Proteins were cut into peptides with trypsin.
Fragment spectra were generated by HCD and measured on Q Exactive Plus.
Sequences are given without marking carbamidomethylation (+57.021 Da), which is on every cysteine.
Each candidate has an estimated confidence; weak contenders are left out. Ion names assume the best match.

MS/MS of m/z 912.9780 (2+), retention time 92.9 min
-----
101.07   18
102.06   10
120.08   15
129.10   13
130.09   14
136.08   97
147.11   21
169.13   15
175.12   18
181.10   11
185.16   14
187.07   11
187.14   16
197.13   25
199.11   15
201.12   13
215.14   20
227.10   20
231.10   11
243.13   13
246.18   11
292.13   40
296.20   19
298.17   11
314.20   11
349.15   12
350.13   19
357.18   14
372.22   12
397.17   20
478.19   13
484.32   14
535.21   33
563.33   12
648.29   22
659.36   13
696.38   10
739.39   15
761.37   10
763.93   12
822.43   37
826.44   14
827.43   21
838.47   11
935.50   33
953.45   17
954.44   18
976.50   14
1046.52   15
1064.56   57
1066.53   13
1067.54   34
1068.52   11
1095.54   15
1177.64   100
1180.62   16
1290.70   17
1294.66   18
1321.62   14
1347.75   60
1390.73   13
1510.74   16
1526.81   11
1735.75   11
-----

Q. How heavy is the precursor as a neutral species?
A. Take the m/z, subtract 1.00728, multiply what remains by 2, and you get 1823.941 Da.

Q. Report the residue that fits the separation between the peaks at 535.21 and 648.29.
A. gap=113.08; residue=leucine or isoleucine (L/I); residue mass=113.08

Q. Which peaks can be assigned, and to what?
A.
y1	147.11
y2	246.18
y6	659.36
y7	822.43
y8	935.50
y9	1064.56
y10	1177.64
y12	1347.75
b2	187.07
b3	350.13
b4	478.19
b5	535.21
b6	648.29
b7	761.37
y1-H2O	129.10
y1-NH3	130.09
int. LE-CO	215.14
int. LE	243.13
int. YQ	292.13
int. YQG	349.15
imm. Q	101.07
imm. E	102.06
imm. Y	136.08

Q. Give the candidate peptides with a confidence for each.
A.
1. DAYQGILELYNAEVVK (confidence 90%)

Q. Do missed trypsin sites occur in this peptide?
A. No missed sites.

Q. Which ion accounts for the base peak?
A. The identity of the m/z 1177.64 peak is y10: the last 10 residues (LELYNAEVVK), charge 1+.

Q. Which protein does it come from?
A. HECT domain-containing protein (Mp_4g10210, A0AAF6B8D2), residues 519 to 534 (not unique: other genes encoding it, 1).